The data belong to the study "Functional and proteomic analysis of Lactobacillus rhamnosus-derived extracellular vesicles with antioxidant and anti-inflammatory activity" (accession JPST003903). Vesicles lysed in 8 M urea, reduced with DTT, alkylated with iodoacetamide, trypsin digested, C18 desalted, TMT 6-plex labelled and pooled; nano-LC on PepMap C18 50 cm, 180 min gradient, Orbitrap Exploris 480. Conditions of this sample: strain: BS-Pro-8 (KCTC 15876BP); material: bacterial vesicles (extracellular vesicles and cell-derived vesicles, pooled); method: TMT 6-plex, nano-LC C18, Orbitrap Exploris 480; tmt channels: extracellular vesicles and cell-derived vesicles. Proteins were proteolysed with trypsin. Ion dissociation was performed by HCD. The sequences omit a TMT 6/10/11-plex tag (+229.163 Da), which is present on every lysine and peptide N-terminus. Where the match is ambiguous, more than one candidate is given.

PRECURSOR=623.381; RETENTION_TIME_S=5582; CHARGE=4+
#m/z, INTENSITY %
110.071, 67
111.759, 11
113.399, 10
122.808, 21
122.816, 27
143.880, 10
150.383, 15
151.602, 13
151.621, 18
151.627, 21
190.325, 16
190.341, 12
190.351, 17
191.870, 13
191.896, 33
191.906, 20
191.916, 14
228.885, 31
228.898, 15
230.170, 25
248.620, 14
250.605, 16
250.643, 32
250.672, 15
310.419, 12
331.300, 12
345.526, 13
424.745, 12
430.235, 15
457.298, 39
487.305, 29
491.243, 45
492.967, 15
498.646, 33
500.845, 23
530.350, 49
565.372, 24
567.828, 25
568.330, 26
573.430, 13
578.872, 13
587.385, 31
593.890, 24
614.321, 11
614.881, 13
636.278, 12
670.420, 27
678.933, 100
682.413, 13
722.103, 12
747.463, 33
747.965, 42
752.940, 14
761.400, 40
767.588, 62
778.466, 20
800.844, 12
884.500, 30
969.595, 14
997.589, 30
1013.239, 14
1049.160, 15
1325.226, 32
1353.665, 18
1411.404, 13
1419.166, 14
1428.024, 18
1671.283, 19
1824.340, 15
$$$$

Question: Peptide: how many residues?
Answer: The peptide has 17 residues.

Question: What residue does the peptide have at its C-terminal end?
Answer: The residue is lysine (K).

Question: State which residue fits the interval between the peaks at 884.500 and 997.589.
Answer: The residue mass of leucine or isoleucine (L/I) is 113.084, which matches the gap of 113.089.

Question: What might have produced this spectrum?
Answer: NIPAGTTIHNIELKPGK, probability 99%

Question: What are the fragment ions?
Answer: 530.350 [y3] | 500.845 [y5²⁺] | 565.372 [y6²⁺] | 678.933 [y8²⁺] | 747.463 [y9²⁺] | 498.646 [y9³⁺] | 457.298 [b2] | 682.413 [b5] | 884.500 [b7] | 997.589 [b8] | 567.828 [b9²⁺] | 670.420 [y8-NH3²⁺] | 969.595 [a8] | 110.071 [immonium H] | 230.170 [whole tag] | 568.330 [b9²⁺+i] | 747.965 [y9²⁺+i]